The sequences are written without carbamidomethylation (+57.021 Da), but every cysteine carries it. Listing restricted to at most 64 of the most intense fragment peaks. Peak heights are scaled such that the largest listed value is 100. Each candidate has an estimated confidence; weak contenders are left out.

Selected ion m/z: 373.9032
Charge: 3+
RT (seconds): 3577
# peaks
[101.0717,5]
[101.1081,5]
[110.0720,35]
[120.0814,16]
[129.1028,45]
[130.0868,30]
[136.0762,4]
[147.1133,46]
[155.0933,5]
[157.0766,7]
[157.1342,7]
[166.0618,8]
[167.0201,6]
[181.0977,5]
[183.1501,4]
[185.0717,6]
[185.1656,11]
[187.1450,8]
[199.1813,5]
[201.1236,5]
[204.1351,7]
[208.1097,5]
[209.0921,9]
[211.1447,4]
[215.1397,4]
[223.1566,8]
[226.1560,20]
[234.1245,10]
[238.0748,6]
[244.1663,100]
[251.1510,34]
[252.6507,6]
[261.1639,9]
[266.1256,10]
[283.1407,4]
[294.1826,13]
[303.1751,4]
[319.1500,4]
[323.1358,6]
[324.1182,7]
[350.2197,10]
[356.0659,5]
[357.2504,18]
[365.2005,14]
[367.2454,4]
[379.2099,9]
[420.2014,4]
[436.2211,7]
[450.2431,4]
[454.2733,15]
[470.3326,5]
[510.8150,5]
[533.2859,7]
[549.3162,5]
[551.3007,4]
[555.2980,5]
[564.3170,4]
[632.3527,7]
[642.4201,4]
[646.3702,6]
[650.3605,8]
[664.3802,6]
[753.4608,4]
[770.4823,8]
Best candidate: VLHQATILPK 99%
PTMs: none
Molecular formula: C52H90N14O13
Calculated monoisotopic mass: 1118.6812 Da
Intensity explained: 66%
Organism: Homo sapiens
Precursor neutral mass: 1118.688 Da
Stretches of unproven order: none
Interpreted peaks:
147.1133: y1 +K
244.1663: y2 +P
357.2504: y3 +L
470.3326: y4 +I
642.4201: y6 +AT
770.4823: y7 +Q
454.2733: y8^2 +H
510.8150: y9^2 +L
350.2197: b3 +VLH
549.3162: b5 +QA
650.3605: b6 +T
129.1028: y1-H2O
130.0868: y1-NH3
226.1560: y2-H2O
632.3527: b6-H2O
185.1656: a2
183.1501: int(LP-CO)
187.1450: int(TI-CO)
211.1447: int(LP)
215.1397: int(TI)
223.1566: int(LH-CO)
251.1510: int(LH)
266.1256: int(HQ)
379.2099: int(LHQ)
101.0717: immonium Q
101.1081: immonium K
110.0720: immonium H

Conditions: Biological source: Homo sapiens. The sample: method: Q Exactive, LC-MS/MS. The technique used to fragment the peptides was HCD.